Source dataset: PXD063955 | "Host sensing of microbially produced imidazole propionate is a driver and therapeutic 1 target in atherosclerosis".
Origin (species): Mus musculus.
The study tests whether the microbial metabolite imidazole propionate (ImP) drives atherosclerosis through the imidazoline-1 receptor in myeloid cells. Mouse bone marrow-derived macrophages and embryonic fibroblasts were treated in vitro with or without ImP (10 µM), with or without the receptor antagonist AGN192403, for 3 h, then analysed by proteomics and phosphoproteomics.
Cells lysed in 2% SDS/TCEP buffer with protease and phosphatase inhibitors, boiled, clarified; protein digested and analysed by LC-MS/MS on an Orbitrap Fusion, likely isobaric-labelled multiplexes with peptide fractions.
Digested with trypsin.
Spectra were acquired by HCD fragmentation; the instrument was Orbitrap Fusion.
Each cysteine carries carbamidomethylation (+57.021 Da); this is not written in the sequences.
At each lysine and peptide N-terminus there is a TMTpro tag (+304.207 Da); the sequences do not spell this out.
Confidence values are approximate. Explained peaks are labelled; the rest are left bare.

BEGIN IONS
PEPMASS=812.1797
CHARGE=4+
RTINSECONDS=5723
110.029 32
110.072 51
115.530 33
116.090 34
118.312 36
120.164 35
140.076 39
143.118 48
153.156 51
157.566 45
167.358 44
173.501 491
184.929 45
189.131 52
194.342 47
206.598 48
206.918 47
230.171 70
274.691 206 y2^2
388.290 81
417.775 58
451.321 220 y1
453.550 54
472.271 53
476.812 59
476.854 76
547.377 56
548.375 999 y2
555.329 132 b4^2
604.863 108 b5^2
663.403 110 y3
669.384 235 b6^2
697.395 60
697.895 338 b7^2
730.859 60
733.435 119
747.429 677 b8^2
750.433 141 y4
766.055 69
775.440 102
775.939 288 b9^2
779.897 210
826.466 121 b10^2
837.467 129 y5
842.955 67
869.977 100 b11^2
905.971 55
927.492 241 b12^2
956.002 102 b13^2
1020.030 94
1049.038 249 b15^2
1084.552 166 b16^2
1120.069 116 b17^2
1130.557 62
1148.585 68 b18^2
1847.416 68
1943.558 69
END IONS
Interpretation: QKEDVEGVGTSDGEGAAGLSSDPK
Assignment confidence: 99%
Other contenders: none found
Modifications: only the fixed ones
Formula: C118[13C]21H228N30[15N]6O51
Calculated monoisotopic mass: 3244.6881 Da
Precursor mass error: +0.5 ppm
Intensity explained: 64%
Bonds covered: 19 of 23
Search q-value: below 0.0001
Protein match: Anaphase-promoting complex subunit CDC26 (Cdc26, Q99JP4)
Residues: 32-55